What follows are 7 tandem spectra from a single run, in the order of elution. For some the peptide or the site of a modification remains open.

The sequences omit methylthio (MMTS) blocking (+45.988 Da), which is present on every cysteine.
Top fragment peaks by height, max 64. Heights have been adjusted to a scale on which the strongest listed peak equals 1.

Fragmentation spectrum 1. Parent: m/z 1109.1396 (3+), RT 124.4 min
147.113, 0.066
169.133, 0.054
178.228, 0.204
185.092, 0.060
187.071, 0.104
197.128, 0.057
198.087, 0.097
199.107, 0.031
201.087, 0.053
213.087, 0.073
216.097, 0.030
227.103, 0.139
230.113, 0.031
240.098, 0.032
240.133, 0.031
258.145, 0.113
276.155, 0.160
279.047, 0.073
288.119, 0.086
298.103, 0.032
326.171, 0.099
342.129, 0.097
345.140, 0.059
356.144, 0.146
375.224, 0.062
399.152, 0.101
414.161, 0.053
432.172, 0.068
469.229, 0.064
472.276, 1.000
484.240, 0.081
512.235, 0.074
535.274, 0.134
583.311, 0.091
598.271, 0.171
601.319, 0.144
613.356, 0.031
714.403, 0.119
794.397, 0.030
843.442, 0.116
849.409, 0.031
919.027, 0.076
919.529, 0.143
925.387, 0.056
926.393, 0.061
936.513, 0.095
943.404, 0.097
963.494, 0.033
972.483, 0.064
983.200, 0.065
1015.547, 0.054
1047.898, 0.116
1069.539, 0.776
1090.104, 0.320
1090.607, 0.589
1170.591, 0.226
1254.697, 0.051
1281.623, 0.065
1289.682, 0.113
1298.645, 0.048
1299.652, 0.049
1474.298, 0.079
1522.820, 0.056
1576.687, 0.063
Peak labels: 147.113 (y(1)), 169.133 (internal PV-CO), 185.092 (internal SP), 187.071 (internal EG), 197.128 (internal PV), 198.087 (b(3)-H2O), 199.107 (internal TP), 201.087 (internal AE), 213.087 (internal PD), 216.097 (b(3)), 227.103 (internal PE), 230.113 (internal QT), 258.145 (y(2)-H2O), 276.155 (y(2)), 279.047 (internal EC), 288.119 (internal SAE), 326.171 (internal EPV), 342.129 (internal PDE), 345.140 (b(4)), 356.144 (internal PEE), 375.224 (y(3)), 399.152 (internal PDEG), 414.161 (b(5)-H2O), 432.172 (b(5)), 469.229 (internal PEEL), 472.276 (y(4)), 512.235 (internal PDEGI), 535.274 (y(9)++), 583.311 (y(5)-H2O), 598.271 (internal PEELE), 601.319 (y(5)), 714.403 (y(6)), 843.442 (y(7)), 925.387 (b(10)-H2O), 926.393 (b(10)-H2O isotope), 943.404 (b(10)), 972.483 (y(8)), 1069.539 (y(9)), 1170.591 (y(10)), 1281.623 (y(11)-NH3), 1298.645 (y(11)), 1299.652 (y(11) isotope), 1576.687 (y(13))
Ranking:
#1 GSAESPDEGITTTEGEGECEQTPEELEPVEK selected as M+2, 0.99
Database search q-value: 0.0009
Source protein: Microtubule-associated protein 1B (Map1b, P14873)

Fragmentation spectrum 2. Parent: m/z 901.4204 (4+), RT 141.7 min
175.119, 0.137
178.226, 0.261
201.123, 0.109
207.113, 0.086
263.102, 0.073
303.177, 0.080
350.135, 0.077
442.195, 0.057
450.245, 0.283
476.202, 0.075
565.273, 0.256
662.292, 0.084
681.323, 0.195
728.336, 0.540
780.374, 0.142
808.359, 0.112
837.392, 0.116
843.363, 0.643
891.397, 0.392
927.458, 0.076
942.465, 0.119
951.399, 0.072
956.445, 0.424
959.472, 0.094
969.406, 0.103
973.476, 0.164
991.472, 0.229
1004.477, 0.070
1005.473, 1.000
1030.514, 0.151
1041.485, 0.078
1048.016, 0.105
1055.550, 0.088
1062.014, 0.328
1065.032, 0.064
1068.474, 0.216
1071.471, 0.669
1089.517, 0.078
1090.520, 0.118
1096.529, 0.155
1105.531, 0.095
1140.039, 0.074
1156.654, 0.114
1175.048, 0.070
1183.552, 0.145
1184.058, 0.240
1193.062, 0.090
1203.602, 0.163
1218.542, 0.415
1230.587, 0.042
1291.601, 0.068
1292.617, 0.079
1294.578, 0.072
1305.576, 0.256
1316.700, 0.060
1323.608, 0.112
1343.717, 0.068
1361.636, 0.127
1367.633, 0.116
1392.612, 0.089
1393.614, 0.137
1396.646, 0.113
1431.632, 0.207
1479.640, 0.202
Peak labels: 175.119 (y(1)), 201.123 (internal LS), 263.102 (internal FD), 303.177 (y(2)), 350.135 (internal SFD), 450.245 (y(3)), 476.202 (b(9)-H2O++), 565.273 (y(4)), 662.292 (b(6)), 728.336 (y(5)), 808.359 (b(15)++), 843.363 (y(6)), 891.397 (b(17)-H2O++), 951.399 (b(9)-H2O), 956.445 (y(7)), 969.406 (b(9)), 1004.477 (b(10)-CH4SO), 1005.473 (b(19)++), 1062.014 (b(20)++), 1068.474 (b(10)), 1071.471 (y(8)), 1096.529 (b(21)-H2O++), 1105.531 (b(21)++), 1140.039 (b(22)-H2O++), 1183.552 (b(23)-H2O++), 1184.058 (b(23)-NH3++), 1218.542 (y(9)), 1294.578 (b(12)), 1305.576 (y(10)), 1323.608 (b(25)++), 1367.633 (b(13)-CH4SO), 1392.612 (y(11)), 1393.614 (y(11) isotope), 1431.632 (b(13)), 1479.640 (y(12))
Ranking:
#1 RSAAEM[Oxidation]YGSVPEHPSPSPLLSSSFDLDYDFQR selected as M+1, 0.99
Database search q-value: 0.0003
Source protein: Heterogeneous nuclear ribonucleoproteins C1/C2 (Hnrnpc, Q9Z204)

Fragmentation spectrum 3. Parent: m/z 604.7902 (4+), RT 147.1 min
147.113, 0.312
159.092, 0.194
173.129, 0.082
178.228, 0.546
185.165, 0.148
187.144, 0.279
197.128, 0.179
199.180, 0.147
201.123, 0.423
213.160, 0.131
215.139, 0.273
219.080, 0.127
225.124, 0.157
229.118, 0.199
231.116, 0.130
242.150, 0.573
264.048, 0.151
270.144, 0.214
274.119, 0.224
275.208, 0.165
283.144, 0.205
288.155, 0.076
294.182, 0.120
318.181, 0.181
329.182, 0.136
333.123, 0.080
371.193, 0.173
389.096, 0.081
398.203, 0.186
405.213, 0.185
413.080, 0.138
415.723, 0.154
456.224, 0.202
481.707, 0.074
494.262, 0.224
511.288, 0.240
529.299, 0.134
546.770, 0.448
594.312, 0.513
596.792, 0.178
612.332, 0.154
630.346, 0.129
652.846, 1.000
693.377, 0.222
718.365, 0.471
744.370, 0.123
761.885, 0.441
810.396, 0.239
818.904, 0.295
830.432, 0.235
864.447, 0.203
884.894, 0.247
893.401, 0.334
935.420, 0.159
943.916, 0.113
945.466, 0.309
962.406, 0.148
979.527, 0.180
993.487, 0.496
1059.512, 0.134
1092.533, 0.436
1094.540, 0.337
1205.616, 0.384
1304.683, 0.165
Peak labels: 147.113 (y(1)), 173.129 (internal SL-CO), 185.165 (internal VL-CO), 187.144 (internal LT-CO), 197.128 (internal LT-H2O), 201.123 (internal SL), 213.160 (internal VL), 215.139 (internal LT), 219.080 (internal SM), 225.124 (b(2)-NH3), 231.116 (internal MV), 242.150 (b(2)), 264.048 (internal CN), 270.144 (internal SSL-H2O), 275.208 (y(2)), 288.155 (internal SSL), 329.182 (b(3)), 333.123 (internal NSM), 398.203 (b(4)-H2O), 415.723 (y(7)++), 511.288 (b(5)-H2O), 529.299 (b(5)), 546.770 (y(9)++), 594.312 (y(5)), 612.332 (b(6)-H2O), 630.346 (b(6)), 652.846 (y(11)++), 693.377 (y(6)), 718.365 (y(12)++), 761.885 (y(13)++), 810.396 (y(14)-NH3++), 818.904 (y(14)++), 830.432 (y(7)), 884.894 (y(15)-NH3++), 935.420 (y(16)-NH3++), 945.466 (y(8)), 962.406 (b(9)-H2O), 1092.533 (y(9)), 1205.616 (y(10)), 1304.683 (y(11))
Ranking:
#1 LQSSLTCNSMVLFDHVGCLKK selected as M+1, 0.99
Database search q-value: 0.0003
Source protein: DNA topoisomerase 2-alpha (Top2a, Q01320)

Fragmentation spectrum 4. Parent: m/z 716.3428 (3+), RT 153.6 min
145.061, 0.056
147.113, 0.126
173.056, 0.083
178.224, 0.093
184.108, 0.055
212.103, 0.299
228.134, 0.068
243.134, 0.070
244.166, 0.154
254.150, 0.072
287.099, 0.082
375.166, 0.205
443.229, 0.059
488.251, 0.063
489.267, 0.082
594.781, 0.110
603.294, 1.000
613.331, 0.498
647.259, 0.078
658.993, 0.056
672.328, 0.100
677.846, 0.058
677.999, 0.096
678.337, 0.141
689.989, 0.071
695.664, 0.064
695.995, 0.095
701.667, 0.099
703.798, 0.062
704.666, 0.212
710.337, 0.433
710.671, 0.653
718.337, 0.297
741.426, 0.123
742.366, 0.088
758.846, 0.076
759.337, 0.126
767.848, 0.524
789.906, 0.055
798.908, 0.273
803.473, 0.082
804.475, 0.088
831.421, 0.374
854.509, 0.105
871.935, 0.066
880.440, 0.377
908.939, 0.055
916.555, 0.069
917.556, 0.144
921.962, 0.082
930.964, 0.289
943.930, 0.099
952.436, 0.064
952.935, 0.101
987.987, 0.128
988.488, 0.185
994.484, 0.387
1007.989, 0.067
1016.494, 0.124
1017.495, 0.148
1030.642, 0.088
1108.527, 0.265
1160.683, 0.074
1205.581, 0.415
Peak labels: none
Ranking: no reliable match

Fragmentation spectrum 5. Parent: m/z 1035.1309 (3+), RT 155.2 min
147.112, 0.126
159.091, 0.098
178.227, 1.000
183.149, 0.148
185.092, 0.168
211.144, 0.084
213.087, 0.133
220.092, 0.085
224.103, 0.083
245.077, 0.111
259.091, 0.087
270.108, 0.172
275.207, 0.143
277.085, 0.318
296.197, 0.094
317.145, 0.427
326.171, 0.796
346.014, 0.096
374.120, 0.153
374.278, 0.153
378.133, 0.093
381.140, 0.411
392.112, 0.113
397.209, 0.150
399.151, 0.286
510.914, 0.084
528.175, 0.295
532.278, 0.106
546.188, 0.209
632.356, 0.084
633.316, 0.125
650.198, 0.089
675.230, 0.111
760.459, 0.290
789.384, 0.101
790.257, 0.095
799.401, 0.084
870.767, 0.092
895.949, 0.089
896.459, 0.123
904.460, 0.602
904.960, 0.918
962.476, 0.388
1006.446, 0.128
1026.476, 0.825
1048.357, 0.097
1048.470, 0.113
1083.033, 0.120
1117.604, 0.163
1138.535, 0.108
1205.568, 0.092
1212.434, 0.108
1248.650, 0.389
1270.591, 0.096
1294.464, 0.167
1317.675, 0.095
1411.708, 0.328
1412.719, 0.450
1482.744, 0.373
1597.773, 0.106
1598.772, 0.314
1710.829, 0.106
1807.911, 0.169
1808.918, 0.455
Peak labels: 147.112 (y(1)), 270.108 (b(3)-H2O), 275.207 (y(2)), 326.171 (internal LDP), 374.120 (internal EDE), 374.278 (y(3)), 378.133 (internal TEM[Oxidation]), 392.112 (internal M[Oxidation]ED), 397.209 (internal PLDA), 399.151 (b(4)-H2O), 546.188 (b(5)-H2O), 632.356 (y(5)), 675.230 (b(6)-H2O), 760.459 (y(6)), 790.257 (b(7)-H2O), 799.401 (y(13)++), 895.949 (y(15)-NH3++), 904.460 (y(15)++), 904.960 (y(15)++ isotope), 1083.033 (y(18)++), 1117.604 (y(9)), 1138.535 (y(19)-H2O++), 1248.650 (y(10)), 1294.464 (b(11)), 1411.708 (y(11)), 1412.719 (y(11) isotope), 1482.744 (y(12)), 1597.773 (y(13)), 1598.772 (y(13) isotope), 1807.911 (y(15)), 1808.918 (y(15) isotope)
Ranking:
#1 EGTEM[Oxidation]EDEELDPLDAYMEEVKEEVKK selected as M+2, 0.99
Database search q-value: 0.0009
Source protein: Probable ATP-dependent RNA helicase DDX46 (Ddx46, Q569Z5)

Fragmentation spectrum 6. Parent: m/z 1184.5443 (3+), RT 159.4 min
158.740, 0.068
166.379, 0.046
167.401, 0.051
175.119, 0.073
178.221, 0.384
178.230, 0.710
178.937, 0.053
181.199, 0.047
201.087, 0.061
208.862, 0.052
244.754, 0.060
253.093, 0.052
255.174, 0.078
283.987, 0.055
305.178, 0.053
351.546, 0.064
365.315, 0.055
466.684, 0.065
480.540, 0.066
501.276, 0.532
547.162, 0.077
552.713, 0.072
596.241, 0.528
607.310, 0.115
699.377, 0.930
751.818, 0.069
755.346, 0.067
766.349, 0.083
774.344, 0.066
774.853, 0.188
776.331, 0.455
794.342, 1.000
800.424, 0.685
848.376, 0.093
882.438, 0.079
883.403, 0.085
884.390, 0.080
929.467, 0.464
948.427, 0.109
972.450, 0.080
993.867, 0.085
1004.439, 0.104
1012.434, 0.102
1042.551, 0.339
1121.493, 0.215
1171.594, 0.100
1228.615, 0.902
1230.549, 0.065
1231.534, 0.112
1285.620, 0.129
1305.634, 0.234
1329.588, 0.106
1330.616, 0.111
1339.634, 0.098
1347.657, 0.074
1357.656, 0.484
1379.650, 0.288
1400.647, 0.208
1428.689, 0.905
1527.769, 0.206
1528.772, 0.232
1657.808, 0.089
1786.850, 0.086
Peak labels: 175.119 (y(1)), 201.087 (internal AE), 253.093 (internal HD), 501.276 (y(4)), 596.241 (b(6)), 607.310 (internal PPPSLD), 699.377 (y(6)), 766.349 (a(8)), 774.344 (b(15)++), 774.853 (b(15)++ isotope), 776.331 (b(8)-H2O), 794.342 (b(8)), 800.424 (y(7)), 883.403 (b(17)++), 929.467 (y(8)), 1012.434 (b(19)++), 1042.551 (y(9)), 1171.594 (y(10)), 1228.615 (y(11)), 1285.620 (b(13)), 1330.616 (y(24)++), 1339.634 (y(12)-H2O), 1357.656 (y(12)), 1400.647 (b(14)), 1428.689 (y(13)), 1527.769 (y(14)), 1528.772 (y(14) isotope)
Ranking:
#1 AQGSHDPTPPPSLDM[Oxidation]FAEEVAEGELETPTPTQR selected as M+1, 0.99
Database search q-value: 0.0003
Source protein: CD2 antigen cytoplasmic tail-binding protein 2 (Cd2bp2, Q9CWK3)

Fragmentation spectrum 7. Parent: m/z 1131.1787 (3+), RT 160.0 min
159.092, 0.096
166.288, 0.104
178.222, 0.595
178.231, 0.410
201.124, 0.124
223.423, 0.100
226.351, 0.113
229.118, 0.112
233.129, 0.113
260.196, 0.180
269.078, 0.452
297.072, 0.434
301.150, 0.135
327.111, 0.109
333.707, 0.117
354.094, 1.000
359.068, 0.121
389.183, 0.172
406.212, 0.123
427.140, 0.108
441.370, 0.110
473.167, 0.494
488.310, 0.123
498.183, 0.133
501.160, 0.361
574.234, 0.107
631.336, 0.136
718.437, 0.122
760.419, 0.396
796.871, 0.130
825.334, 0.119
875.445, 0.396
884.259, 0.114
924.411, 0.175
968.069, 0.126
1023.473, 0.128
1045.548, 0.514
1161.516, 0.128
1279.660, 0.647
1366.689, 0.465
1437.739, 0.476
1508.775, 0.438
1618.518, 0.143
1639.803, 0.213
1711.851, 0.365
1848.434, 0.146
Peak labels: 201.124 (internal VT), 229.118 (internal VE), 260.196 (y(2)), 269.078 (a(2)), 297.072 (b(2)), 301.150 (internal SNV), 354.094 (b(3)), 473.167 (a(4)), 488.310 (y(4)), 501.160 (b(4)), 631.336 (y(12)-H2O++), 760.419 (y(7)), 875.445 (y(8)), 1045.548 (y(10)), 1279.660 (y(12)), 1366.689 (y(13)), 1437.739 (y(14)), 1508.775 (y(15)), 1639.803 (y(16))
Ranking:
#1 CFGFVTYSNVEEADAAMAASPHAVDGNTVELK selected as M+2, 0.90
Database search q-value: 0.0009
Source protein: Heterogeneous nuclear ribonucleoprotein A0 (Hnrnpa0, Q9CX86)

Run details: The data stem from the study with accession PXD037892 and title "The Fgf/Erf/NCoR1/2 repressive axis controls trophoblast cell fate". Sample source (organism): Mus musculus. Conditions of this sample: strain: TSGFP trophoblast stem cell line; material: trophoblast stem cells; genotype: Tbl1x-3xFlag overexpression; treatment: PD0325901; dose: 3 µM; extract: anti-FLAG co-immunoprecipitation of nuclear extract, on-bead digest; method: Orbitrap Fusion Lumos. Proteins were proteolysed with trypsin. Peptides were fragmented with HCD.